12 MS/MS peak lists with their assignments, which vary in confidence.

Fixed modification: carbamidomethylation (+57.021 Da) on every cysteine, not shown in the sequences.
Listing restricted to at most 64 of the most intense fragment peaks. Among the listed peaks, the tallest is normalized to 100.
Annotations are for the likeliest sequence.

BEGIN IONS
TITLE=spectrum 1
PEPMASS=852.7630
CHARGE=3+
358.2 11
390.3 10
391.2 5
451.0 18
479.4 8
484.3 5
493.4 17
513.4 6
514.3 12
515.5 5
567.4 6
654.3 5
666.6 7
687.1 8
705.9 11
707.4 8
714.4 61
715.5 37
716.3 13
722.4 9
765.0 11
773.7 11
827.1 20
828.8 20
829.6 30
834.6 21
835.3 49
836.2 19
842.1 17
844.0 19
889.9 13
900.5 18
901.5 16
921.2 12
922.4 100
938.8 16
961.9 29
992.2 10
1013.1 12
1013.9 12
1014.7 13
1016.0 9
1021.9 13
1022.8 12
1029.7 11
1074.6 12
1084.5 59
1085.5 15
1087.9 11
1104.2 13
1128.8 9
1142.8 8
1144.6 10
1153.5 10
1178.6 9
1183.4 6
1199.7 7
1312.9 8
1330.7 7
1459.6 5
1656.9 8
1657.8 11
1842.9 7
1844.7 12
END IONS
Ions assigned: 390.3: y3; 451.0: y8++; 514.3: b5; 714.4: y7; 828.8: b16++; 900.5: y8; 922.4: b17++; 1013.1: y19-H2O++; 1021.9: y19++; 1029.7: y9; 1084.5: b21++; 1199.7: b12; 1312.9: b13; 1656.9: b16; 1842.9: b17
Suggested sequence: ALAEEPGGVDLFLTNEWPAGVTNR
Conf.: 0.90
Molecular formula: C114H174N30O37
Calculated mass: 2555.2656 Da
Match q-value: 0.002
Precursor neutral mass: 2555.267 Da

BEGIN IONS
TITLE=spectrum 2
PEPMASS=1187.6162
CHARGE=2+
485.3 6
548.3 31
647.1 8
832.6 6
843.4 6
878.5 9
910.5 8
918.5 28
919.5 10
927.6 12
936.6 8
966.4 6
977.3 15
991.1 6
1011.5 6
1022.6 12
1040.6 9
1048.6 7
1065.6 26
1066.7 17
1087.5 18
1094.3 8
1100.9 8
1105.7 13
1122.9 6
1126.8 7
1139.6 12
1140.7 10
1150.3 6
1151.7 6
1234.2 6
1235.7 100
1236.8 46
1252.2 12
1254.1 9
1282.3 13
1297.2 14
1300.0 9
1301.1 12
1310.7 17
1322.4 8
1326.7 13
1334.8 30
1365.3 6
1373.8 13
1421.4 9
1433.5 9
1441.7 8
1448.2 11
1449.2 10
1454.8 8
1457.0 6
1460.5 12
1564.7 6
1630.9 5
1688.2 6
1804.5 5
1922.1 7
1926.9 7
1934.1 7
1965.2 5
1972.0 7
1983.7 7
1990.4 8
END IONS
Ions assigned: 485.3: b6-H2O; 548.3: y5; 910.5: b10-NH3; 918.5: y9; 919.5: y9 iso1; 927.6: b10 or y18-H2O++; 936.6: y18++; 1022.6: b11-H2O; 1040.6: b11; 1048.6: y10-NH3; 1065.6: y10; 1066.7: y10 iso1; 1139.6: b12; 1140.7: b12 iso1; 1150.3: y23-H2O++; 1235.7: y12; 1236.8: y12 iso1; 1334.8: y13
Suggested sequence: GVSDSGPAQQLVGLFGTLVSQGEK
Conf.: 0.90
Molecular formula: C103H168N28O36
Calculated mass: 2373.2176 Da
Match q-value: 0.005
Precursor neutral mass: 2373.218 Da

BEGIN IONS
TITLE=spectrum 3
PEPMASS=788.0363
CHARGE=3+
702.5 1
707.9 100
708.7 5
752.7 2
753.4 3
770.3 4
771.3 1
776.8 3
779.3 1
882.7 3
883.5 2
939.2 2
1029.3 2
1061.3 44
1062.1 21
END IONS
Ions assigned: 707.9: y20+++; 882.7: y17++; 1061.3: y20++
Suggested sequence: LQPM[+15.9949]ISGDGQGTTDGEVDKNQR
Conf.: 0.60
Precursor neutral mass: 2361.087 Da

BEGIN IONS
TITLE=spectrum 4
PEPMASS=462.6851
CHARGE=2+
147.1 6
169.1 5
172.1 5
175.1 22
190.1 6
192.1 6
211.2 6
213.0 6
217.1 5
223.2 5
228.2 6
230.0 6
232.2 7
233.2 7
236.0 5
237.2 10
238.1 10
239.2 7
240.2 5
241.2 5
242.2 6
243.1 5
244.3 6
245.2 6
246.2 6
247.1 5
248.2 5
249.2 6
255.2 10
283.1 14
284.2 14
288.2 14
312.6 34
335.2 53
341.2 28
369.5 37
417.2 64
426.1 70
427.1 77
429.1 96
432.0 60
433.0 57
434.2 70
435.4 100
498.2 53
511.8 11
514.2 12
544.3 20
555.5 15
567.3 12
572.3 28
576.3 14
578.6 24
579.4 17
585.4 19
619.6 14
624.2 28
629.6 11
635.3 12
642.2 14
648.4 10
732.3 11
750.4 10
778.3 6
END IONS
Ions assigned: 169.1: b2; 175.1: y1; 283.1: b4; 335.2: y2; 427.1: b6; 498.2: y3; 572.3: b7-H2O; 624.2: y5-H2O; 642.2: y5; 750.4: b8
Suggested sequence: [-17.0265]-QGGGGSYCR
Conf.: 0.99
Molecular formula: C36H53N13O14S
Calculated mass: 923.3556 Da
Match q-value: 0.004
Precursor neutral mass: 923.356 Da

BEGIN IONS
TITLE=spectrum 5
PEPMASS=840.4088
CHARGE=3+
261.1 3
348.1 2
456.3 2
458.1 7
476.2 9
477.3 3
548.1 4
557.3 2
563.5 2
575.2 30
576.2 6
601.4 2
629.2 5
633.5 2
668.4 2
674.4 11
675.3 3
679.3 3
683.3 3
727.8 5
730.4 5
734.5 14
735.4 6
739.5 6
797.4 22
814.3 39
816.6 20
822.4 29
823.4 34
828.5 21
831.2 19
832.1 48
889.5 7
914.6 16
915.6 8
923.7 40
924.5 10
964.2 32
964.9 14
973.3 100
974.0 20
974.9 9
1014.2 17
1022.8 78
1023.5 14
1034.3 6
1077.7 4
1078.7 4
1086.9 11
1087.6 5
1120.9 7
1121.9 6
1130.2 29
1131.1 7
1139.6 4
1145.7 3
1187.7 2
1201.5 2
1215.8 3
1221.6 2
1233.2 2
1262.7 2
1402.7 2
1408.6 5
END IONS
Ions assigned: 261.1: b2; 348.1: b3; 458.1: b4-H2O; 476.2: b4; 477.3: b4 iso1; 557.3: b5-H2O; 575.2: b5; 576.2: b5 iso1; 629.2: y11++; 674.4: b6; 734.5: y13++; 814.3: b14++; 889.5: b8; 914.6: y16-H2O++; 923.7: y16++; 964.2: y17-H2O++; 973.3: y17++; 1022.8: y18++; 1077.7: y19-H2O++; 1086.9: y19++; 1262.7: b11
Suggested sequence: [+42.0106]-AM[+15.9949]SQVVNTYPLSNYSFGTKEPK
Conf.: 0.90
Molecular formula: C112H171N27O37S
Calculated mass: 2518.2050 Da
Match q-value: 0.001
Taxon: Arabidopsis thaliana
Precursor neutral mass: 2518.205 Da

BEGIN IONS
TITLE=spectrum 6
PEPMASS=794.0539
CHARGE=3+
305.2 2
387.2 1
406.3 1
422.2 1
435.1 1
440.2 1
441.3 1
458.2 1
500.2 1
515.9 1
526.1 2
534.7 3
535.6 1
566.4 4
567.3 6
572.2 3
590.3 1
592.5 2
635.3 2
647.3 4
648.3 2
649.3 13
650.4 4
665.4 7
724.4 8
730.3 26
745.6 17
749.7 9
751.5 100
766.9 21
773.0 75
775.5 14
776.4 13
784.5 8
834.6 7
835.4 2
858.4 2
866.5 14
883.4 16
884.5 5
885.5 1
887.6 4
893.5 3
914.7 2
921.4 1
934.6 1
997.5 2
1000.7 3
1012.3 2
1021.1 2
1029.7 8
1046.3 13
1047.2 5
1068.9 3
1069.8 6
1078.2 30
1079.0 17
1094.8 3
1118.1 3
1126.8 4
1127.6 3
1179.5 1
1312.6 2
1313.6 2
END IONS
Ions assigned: 305.2: b3-H2O; 647.3: b8-NH3; 648.3: b8-NH3 iso1; 649.3: y6; 650.4: y6 iso1; 749.7: b18++; 751.5: y25+++; 773.0: y15++; 866.5: b20++; 883.4: y8; 884.5: y8 iso1; 887.6: y19++; 1029.7: y23++; 1078.2: y24++; 1126.8: y25++; 1312.6: b16; 1313.6: b16 iso1
Suggested sequence: KPPGGGLGGGGGM[+15.9949]GSEGKPHPGSNFK
Conf.: 0.90
Molecular formula: C101H158N32O33S
Calculated mass: 2379.1390 Da
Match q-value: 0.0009
Precursor neutral mass: 2379.140 Da

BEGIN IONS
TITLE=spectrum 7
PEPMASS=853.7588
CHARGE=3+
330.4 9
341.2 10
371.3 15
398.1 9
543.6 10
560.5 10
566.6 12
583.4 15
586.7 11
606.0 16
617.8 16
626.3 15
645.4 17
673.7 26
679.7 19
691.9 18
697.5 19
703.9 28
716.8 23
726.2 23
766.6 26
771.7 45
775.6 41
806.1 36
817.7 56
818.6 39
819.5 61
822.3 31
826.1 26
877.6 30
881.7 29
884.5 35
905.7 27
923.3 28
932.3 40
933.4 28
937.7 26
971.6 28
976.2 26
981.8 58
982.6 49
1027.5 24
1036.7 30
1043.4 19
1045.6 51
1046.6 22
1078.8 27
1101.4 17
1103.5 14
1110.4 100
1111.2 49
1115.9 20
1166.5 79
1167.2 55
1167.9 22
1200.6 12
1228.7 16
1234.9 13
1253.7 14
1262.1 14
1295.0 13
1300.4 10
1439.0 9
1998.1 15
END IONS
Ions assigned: 341.2: b3; 617.8: y11++; 691.9: b13++; 697.5: b6 or y19+++; 775.6: y14++; 932.3: y17++; 981.8: y18++; 1027.5: b19++; 1036.7: y19-H2O++; 1045.6: y19++; 1110.4: y20++; 1166.5: y21++
Suggested sequence: NLLEQVEALGEEGKVDEAEALM[+15.9949]R
Conf.: 0.90
Molecular formula: C107H179N29O41S
Calculated mass: 2558.2534 Da
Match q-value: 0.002
Precursor neutral mass: 2558.255 Da

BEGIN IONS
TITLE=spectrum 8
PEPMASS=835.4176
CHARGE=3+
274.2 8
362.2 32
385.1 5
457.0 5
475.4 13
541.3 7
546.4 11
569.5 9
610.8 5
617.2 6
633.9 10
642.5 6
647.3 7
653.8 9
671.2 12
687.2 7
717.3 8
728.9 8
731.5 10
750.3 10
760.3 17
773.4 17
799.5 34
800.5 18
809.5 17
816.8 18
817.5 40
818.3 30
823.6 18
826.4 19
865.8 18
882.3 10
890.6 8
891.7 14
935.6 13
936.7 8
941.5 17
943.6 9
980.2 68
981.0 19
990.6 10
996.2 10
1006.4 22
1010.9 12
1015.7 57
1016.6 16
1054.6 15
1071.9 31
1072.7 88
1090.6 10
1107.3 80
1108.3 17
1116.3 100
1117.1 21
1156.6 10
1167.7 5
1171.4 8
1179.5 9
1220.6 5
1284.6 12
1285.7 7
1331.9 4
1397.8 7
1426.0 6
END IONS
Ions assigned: 362.2: y3; 475.4: y4; 541.3: b5; 546.4: y5; 569.5: b11-H2O++; 610.8: y11++; 633.9: b12-H2O++; 731.5: y7; 750.3: b14++; 773.4: y14-H2O++; 935.6: b17-H2O++; 941.5: b9; 980.2: b18++; 1006.4: y9; 1015.7: b19++; 1054.6: b10; 1071.9: b20++; 1107.3: y10 or y21-H2O++; 1116.3: y21++; 1179.5: b22++; 1220.6: y11; 1284.6: b12; 1285.7: b12 iso1; 1397.8: b13
Suggested sequence: LCPGISAEIITELTDCNAALSQK
Conf.: 0.99
Molecular formula: C105H178N28O38S2
Calculated mass: 2503.2298 Da
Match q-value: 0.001
Precursor neutral mass: 2503.231 Da

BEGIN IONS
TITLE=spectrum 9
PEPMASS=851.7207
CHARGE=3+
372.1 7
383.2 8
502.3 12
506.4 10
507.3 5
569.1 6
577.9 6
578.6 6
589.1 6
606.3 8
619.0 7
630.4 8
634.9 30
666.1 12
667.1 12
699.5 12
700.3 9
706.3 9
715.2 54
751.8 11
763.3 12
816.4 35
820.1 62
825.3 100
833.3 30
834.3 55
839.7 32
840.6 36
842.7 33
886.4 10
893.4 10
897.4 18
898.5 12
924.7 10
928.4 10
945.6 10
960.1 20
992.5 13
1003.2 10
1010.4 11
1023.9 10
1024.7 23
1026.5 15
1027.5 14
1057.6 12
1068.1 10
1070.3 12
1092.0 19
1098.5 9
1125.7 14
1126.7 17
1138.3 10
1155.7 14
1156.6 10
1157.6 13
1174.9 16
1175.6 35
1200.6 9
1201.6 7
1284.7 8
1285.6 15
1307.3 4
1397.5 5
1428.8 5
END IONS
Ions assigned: no assignments
Suggested sequence: unidentified
Precursor neutral mass: 2552.140 Da

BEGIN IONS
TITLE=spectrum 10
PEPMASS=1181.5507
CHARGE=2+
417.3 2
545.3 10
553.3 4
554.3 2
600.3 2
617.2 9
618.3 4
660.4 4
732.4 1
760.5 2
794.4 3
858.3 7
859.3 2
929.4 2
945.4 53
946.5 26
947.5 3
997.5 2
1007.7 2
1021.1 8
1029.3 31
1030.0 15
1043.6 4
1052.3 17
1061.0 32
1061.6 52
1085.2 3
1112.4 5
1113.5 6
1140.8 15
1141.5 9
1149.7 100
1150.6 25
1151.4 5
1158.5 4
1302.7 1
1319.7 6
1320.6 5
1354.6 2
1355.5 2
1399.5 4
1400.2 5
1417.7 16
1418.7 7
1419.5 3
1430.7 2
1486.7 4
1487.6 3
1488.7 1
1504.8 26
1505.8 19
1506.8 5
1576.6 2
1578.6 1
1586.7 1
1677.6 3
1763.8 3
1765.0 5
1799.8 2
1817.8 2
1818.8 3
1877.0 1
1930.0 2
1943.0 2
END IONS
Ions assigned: 417.3: y3; 545.3: y4; 660.4: y5; 858.3: b8; 859.3: b8 iso1; 945.4: y8; 946.5: y8 iso1; 1052.3: y20-H2O++; 1061.0: y20++; 1319.7: y12; 1320.6: y12 iso1; 1399.5: b14-H2O; 1417.7: b14; 1418.7: b14 iso1; 1486.7: y14-H2O; 1504.8: y14; 1505.8: y14 iso1; 1586.7: b16-NH3; 1763.8: y17; 1799.8: b18-H2O; 1817.8: b18
Suggested sequence: LQPM[+15.9949]ISGDGQGTTDGEVDKNQR
Conf.: 0.90
Molecular formula: C94H156N30O39S
Calculated mass: 2361.0867 Da
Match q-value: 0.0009
Precursor neutral mass: 2361.087 Da

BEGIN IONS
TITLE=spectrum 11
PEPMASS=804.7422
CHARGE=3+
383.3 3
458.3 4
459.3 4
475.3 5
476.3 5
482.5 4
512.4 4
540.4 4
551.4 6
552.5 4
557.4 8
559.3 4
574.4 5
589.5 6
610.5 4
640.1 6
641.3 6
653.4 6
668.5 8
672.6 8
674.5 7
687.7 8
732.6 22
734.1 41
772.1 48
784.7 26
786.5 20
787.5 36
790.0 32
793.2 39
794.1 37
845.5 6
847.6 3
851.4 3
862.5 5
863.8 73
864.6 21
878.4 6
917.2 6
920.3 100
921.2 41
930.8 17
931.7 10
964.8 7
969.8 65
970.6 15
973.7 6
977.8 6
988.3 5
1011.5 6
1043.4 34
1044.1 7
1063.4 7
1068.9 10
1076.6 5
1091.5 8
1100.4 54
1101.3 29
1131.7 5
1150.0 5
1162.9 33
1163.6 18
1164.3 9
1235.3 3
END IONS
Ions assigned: 574.4: b5; 589.5: y10++; 640.1: y11++; 668.5: y12++; 732.6: y13++; 734.1: y19+++; 772.1: y20+++; 790.0: y14++; 863.8: y15++; 920.3: y16++; 969.8: y17++; 1043.4: y18++; 1091.5: y19-NH3++ or y19-H2O++; 1100.4: y19++
Suggested sequence: VNNM[+15.9949]VLFDQGTYDKLLTEAPK
Conf.: 0.95
Molecular formula: C107H170N26O35S
Calculated mass: 2411.2043 Da
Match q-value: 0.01
Precursor neutral mass: 2411.205 Da

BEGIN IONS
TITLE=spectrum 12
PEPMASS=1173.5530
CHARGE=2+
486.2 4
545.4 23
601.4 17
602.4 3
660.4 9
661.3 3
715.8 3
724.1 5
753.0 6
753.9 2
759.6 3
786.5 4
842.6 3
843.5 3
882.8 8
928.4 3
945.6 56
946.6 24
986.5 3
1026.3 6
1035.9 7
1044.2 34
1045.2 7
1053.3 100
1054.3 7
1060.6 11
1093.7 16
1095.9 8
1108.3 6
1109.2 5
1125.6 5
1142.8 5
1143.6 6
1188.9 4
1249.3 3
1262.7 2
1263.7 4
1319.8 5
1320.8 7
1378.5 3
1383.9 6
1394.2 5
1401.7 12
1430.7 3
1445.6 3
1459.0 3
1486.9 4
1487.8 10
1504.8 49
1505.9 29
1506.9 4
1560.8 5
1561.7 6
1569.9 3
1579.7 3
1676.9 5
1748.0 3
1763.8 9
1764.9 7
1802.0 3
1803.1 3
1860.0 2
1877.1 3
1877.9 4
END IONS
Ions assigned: 545.4: y4; 660.4: y5; 661.3: y5 iso1; 753.0: y14++; 759.6: y6; 842.6: b8; 928.4: y8-NH3; 945.6: y8; 946.6: y8 iso1; 1044.2: y20-H2O++; 1053.3: y20++; 1060.6: y9; 1143.6: y10-H2O; 1262.7: y11; 1319.8: y12; 1401.7: b14; 1486.9: y14-H2O; 1487.8: y14-NH3; 1504.8: y14; 1505.9: y14 iso1; 1676.9: y16; 1763.8: y17; 1764.9: y17 iso1; 1802.0: b18; 1803.1: b18 iso1; 1860.0: y18-NH3; 1877.1: y18; 1877.9: y18 iso1
Suggested sequence: LQPMISGDGQGTTDGEVDKNQR
Conf.: 0.99
Molecular formula: C94H156N30O38S
Calculated mass: 2345.0918 Da
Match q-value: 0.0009
Precursor neutral mass: 2345.091 Da

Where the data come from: Sample source (organism): Arabidopsis thaliana. The peptides come from proteins digested with trypsin. The mass spectrometer used for acquisition was LTQ Orbitrap Velos. Fragments were measured at unit resolution, so match them within 0.5 m/z.